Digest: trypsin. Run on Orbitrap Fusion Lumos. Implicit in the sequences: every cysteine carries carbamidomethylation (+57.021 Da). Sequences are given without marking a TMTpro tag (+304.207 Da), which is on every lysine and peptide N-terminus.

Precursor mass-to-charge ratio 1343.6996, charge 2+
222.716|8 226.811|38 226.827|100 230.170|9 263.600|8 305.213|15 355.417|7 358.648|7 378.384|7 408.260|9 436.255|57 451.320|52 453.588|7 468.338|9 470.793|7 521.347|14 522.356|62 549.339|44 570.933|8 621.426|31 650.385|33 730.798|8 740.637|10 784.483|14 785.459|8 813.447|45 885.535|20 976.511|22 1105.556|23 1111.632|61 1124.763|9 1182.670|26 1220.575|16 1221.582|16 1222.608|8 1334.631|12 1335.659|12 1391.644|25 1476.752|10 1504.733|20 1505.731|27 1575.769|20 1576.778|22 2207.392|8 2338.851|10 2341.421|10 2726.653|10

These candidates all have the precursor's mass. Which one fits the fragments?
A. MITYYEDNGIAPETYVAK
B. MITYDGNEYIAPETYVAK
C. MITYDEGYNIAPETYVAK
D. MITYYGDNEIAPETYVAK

Answer: A

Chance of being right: 0.99
Peak assignments: [(305.21, "cleaved tag"), (408.26, "a1"), (436.26, "b1"), (451.32, "y1"), (521.35, "a2"), (522.36, "y2"), (549.34, "b2"), (621.43, "y3"), (650.39, "b3"), (784.48, "y4"), (785.46, "a4"), (813.45, "b4"), (885.54, "y5"), (976.51, "b5"), (1105.56, "b6"), (1111.63, "y7"), (1182.67, "y8"), (1220.58, "b7"), (1221.58, "b7 M+1"), (1334.63, "b8"), (1391.64, "b9"), (1504.73, "b10"), (1505.73, "b10 M+1"), (1575.77, "b11"), (1576.78, "b11 M+1")]